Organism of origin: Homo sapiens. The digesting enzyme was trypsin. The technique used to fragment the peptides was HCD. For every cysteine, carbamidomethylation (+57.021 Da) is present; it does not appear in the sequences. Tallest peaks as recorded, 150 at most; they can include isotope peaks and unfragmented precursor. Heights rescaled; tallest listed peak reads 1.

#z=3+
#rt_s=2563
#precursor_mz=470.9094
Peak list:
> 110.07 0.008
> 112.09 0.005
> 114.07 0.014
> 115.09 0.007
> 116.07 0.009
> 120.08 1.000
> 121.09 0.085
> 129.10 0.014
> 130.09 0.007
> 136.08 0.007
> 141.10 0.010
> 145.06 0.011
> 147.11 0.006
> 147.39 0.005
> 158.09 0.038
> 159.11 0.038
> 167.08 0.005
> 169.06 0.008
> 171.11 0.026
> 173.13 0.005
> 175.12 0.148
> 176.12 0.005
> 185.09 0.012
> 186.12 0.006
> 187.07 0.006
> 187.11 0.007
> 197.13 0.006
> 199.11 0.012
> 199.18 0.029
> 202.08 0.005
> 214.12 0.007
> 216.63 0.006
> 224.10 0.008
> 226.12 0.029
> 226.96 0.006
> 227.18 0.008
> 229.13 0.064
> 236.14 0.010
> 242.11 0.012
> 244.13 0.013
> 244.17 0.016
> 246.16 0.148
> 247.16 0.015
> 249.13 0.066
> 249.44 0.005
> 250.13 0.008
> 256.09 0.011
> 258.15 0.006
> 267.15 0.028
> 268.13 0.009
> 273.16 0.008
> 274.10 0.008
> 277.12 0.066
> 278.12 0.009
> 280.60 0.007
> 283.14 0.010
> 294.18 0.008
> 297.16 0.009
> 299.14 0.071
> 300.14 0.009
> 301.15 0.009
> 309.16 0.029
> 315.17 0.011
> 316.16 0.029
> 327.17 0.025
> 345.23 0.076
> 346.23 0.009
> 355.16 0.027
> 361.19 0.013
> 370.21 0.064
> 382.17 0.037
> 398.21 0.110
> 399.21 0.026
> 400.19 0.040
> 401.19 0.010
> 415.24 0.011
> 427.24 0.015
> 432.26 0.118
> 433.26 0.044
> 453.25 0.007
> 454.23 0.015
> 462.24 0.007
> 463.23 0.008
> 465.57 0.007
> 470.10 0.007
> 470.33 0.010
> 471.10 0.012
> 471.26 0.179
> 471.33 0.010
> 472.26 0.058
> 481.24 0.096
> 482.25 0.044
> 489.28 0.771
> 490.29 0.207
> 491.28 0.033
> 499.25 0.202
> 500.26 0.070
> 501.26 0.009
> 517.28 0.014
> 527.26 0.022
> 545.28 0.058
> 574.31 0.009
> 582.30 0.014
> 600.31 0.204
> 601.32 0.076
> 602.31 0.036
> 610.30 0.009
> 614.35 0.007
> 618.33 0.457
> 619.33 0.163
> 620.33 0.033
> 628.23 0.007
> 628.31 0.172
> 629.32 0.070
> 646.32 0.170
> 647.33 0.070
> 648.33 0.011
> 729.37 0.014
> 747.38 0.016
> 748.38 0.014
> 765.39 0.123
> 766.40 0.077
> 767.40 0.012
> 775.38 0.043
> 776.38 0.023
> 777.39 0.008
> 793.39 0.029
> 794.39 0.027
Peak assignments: 175.12: y1, 246.16: y2, 345.23: y3, 432.26: y4, 216.63: y4²⁺, 489.28: y5, 618.33: y6, 765.39: y7, 199.11: b2, 400.19: b5, 499.25: b6, 646.32: b7, 793.39: b8, 158.09: y1-NH3, 229.13: y2-NH3, 236.14: y5-H2O²⁺, 600.31: y6-H2O, 301.15: y6-NH3²⁺, 747.38: y7-H2O, 268.13: b3-H2O, 382.17: b5-H2O, 481.24: b6-H2O, 628.31: b7-H2O, 775.38: b8-H2O, 171.11: a2, 258.15: a3, 471.26: a6, 145.06: int. SG, 159.11: int. SV-CO, 167.08: int. PS-H2O, 169.06: int. EG-H2O, 185.09: int. PS, 187.07: int. EG, 187.11: int. SV, 202.08: int. SGG, 214.12: int. GGV, 224.10: int. PSG-H2O, 226.12: int. GSV-H2O, 242.11: int. PSG, 244.13: int. GSV, 249.13: int. FE-CO, 256.09: int. EGS-H2O, 274.10: int. EGS, 277.12: int. FE, 299.14: int. PSGG, 315.17: int. GSVA, 361.19: int. GGVF, 398.21: int. PSGGV, 545.28: int. PSGGVF, 112.09: Imm-R-NH3, 120.08: Imm-F, 121.09: Imm-F iso1, 176.12: y1 iso1, 247.16: y2 iso1, 250.13: int. FE-CO iso1, 278.12: int. FE iso1, 300.14: int. PSGG iso1, 346.23: y3 iso1, 399.21: int. PSGGV iso1, 401.19: b5 iso1, 433.26: y4 iso1, 472.26: a6 iso1, 482.25: b6-H2O iso1, 490.29: y5 iso1, 491.28: y5 iso2, 500.26: b6 iso1, 501.26: b6 iso2, 601.32: y6-H2O iso1, 619.33: y6 iso1, 620.33: y6 iso2, 629.32: b7-H2O iso1, 647.33: b7 iso1, 648.33: b7 iso2, 766.40: y7 iso1, 776.38: b8-H2O iso1, 777.39: b8-H2O iso2, 794.39: b8 iso1
ID: TPSGGVFFEGSVAR
How sure: near certain
Modified residues: none | Formula: C63H95N17O20 | Explained intensity: 90% | Cleavages seen: 10 of 13 | Neutral mass: 1409.706 Da